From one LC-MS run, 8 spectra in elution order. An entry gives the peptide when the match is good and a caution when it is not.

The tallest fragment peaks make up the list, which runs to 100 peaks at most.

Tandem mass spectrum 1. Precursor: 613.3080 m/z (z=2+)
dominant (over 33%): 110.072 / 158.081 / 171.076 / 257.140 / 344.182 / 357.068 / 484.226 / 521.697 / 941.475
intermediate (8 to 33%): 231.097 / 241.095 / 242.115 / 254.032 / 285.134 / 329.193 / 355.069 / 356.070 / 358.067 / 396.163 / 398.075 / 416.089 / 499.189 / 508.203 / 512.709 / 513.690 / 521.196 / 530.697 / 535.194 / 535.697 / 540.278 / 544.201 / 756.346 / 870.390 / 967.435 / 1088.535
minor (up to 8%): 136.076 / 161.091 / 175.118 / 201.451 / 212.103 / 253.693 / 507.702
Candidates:
1. HFEQQVQPGR | moderate, 65%
2. something unlisted | very weak, 35%
Annotated peaks: 110.072 (imm. H); 175.118 (y1); 257.140 (a2); 285.134 (b2); 329.193 (y3); 396.163 (b3-H2O); 941.475 (y8); 1088.535 (y9)

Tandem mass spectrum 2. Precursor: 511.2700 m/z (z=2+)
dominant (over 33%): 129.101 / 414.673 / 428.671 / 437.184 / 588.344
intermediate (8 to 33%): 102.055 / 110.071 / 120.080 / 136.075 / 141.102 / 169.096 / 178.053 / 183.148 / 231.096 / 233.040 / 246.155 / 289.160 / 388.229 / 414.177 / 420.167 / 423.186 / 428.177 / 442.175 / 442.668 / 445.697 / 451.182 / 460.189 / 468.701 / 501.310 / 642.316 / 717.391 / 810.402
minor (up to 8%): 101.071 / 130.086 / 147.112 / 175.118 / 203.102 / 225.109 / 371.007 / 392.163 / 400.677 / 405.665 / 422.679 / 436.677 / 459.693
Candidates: unidentified

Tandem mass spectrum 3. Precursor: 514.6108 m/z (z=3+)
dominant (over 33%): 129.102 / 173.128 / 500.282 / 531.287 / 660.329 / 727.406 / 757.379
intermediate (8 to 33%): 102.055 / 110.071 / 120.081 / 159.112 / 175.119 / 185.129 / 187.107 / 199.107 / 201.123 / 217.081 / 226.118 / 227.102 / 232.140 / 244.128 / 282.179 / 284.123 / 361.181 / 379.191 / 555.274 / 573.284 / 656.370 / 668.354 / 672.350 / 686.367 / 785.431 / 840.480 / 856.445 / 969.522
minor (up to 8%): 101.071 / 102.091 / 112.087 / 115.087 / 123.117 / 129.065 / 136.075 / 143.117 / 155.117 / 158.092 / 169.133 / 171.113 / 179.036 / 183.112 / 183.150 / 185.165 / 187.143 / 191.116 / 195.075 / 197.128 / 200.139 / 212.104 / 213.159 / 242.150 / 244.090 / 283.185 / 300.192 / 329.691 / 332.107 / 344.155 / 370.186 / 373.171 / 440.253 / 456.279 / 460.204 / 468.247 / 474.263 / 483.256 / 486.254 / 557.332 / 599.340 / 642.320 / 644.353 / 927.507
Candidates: not identified

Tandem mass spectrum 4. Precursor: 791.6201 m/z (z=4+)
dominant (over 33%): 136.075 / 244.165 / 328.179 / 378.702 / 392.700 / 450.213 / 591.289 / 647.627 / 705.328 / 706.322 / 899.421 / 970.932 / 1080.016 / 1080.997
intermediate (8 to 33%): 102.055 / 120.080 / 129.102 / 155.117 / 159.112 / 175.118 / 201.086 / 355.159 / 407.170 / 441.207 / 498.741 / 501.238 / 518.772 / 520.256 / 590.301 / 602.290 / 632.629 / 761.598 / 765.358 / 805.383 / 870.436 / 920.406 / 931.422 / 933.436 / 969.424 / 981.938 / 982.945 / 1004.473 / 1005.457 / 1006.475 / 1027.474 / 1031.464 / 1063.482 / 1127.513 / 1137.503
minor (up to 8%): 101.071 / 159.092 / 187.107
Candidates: unknown

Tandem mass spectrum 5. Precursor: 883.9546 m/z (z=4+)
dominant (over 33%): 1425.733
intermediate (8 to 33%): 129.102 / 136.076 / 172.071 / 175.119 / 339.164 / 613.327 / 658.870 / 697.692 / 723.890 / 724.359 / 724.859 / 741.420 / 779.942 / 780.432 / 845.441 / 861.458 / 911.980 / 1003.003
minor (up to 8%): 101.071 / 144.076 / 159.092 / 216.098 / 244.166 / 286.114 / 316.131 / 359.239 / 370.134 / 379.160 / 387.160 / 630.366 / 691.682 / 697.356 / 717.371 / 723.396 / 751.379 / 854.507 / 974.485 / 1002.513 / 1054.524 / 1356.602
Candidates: unknown

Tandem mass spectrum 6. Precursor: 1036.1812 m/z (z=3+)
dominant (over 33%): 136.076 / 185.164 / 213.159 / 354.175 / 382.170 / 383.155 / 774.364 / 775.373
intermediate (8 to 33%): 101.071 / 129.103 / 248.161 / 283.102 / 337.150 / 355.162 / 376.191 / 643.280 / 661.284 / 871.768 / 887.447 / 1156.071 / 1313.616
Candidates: no reliable match

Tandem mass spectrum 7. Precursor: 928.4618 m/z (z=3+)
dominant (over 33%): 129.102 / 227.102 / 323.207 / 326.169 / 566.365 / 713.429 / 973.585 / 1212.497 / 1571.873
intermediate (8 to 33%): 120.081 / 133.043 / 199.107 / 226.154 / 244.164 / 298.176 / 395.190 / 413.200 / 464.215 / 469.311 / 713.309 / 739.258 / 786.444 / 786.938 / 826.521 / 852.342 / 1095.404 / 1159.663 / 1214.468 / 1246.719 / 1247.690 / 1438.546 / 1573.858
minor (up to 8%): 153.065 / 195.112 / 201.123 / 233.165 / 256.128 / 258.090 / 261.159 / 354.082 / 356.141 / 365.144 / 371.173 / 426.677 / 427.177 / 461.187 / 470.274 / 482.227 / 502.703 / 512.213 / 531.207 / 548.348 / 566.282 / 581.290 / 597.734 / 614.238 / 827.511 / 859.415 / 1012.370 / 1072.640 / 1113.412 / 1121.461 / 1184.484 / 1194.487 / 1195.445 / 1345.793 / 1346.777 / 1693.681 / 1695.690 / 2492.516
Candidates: unknown

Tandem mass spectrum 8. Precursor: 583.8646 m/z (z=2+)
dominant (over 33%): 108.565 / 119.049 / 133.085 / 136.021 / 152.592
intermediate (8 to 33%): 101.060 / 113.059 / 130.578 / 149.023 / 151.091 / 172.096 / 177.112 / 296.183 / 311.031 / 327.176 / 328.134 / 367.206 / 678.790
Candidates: no confident match

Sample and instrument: The study examines the function of DivIVA-domain proteins of Mycobacterium smegmatis, here the interaction partners of Msm5083 in lipid biogenesis. Anti-FLAG immunoprecipitates from a strain expressing 3XFLAG-tagged Msm5083 and from a control strain carrying the empty 3XFLAG vector, both grown 12 h, were compared in four biological replicates each. Conditions of this sample: organism: Mycobacterium smegmatis; material: cell lysate immunoprecipitate; treatment: anti-FLAG pull-down; time: 12 h growth. The enzyme used for digestion was trypsin. Instrument: orbitrap; fragmentation: HCD.